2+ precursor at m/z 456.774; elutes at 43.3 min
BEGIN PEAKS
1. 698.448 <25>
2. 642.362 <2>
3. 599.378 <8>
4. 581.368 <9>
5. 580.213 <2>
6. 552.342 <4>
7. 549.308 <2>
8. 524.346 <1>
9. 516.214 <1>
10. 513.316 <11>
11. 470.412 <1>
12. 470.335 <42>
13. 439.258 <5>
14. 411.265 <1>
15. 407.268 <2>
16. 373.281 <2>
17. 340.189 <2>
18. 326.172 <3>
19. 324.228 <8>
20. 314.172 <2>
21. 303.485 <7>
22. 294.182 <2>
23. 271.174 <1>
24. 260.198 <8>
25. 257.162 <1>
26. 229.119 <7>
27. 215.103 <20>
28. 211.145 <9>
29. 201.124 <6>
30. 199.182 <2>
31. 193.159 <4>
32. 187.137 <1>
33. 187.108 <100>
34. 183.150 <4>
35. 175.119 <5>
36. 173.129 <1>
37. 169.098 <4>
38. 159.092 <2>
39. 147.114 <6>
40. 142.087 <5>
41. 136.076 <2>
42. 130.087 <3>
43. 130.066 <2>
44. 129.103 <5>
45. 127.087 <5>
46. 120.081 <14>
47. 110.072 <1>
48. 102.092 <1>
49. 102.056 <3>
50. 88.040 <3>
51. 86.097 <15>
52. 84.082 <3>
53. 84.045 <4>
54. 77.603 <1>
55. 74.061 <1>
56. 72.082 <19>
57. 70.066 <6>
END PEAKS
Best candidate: DVVEPLIK
Confidence in the match: 0.99
Other possibilities: -
Mods: none
Molecular formula: C42H73N9O13
Calculated mass: 911.5328 Da
Intensity explained: 78%
Cleavages seen: 6 of 7
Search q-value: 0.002
Observed mass: 911.533 Da
Residues the ladder does not order: D1-V2
Peak identities:
147.114: y1
260.198: y2
373.281: y3
470.335: y4
599.378: y5
698.448: y6
215.103: b2
314.172: b3
129.103: y1-18
130.087: y1-17
581.368: y5-18
88.040: a1
187.108: a2
183.150: int PL-28
201.124: int VE-28
211.145: int PL
229.119: int VE
324.228: int PLI
326.172: int VEP
340.189: int EPL
439.258: int VEPL
70.066: imm. P
72.082: imm. V
84.045: imm. E-18
84.082: imm. K-17
86.097: imm. L/I
102.056: imm. E

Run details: Taxonomy: Drosophila melanogaster. The sample: material: cultured cells; medium: Schneider's Drosophila medium; time: 48 h. Protease for the digest: trypsin. Setup: Q Exactive HF, HCD.